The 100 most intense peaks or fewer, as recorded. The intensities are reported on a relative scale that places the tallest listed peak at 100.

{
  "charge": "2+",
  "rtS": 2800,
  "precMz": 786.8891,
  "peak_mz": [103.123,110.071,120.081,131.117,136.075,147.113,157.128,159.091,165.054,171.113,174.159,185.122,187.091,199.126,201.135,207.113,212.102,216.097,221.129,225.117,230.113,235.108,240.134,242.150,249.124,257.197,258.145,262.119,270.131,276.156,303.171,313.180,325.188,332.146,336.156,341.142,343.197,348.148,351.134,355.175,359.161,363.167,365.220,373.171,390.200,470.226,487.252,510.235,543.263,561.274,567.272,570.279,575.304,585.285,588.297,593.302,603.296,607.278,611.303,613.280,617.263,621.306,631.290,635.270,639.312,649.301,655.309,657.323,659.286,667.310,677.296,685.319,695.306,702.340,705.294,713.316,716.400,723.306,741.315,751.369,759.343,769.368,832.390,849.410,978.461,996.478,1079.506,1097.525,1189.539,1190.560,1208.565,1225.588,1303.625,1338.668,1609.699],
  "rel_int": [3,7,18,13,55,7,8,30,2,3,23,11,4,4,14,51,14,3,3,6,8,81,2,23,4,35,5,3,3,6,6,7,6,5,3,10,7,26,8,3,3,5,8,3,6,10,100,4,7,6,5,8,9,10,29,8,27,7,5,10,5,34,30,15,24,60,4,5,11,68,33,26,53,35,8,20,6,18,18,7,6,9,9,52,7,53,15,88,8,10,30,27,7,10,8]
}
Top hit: YALQTFFNTPNEK [0.99]
Mods: none; Molecular formula: C73H105N17O22; Bonds covered: 11 of 12; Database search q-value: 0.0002; Order not shown by the fragments: Y1-A2
Interpreted peaks: 487.252 (y4); 1097.525 (y9); 235.108 (b2); 136.075 (Imm-Y); 996.478 (y8); 849.410 (y7); 207.113 (a2); 702.340 (y6); 1208.565 (y10-NH3); 588.297 (y5); 1225.588 (y10); 685.319 (y6-NH3); 242.150 (LQ internal); 120.081 (Imm-F); 1079.506 (y9-H2O); 212.102 (PN internal); 1338.668 (y11); 470.226 (y4-NH3); 832.390 (y7-NH3); 230.113 (QT internal); 147.113 (y1); 343.197 (LQT internal); 978.461 (y8-H2O); 390.200 (y3); 276.156 (y2); 325.188 (LQT-H2O internal); 363.167 (FNT internal); 258.145 (y2-H2O); 249.124 (TF internal); 510.235 (TFFN internal); 216.097 (NT internal); 373.171 (y3-NH3); 221.129 (TF-CO internal); 262.119 (FN internal)

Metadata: Digestion: trypsin.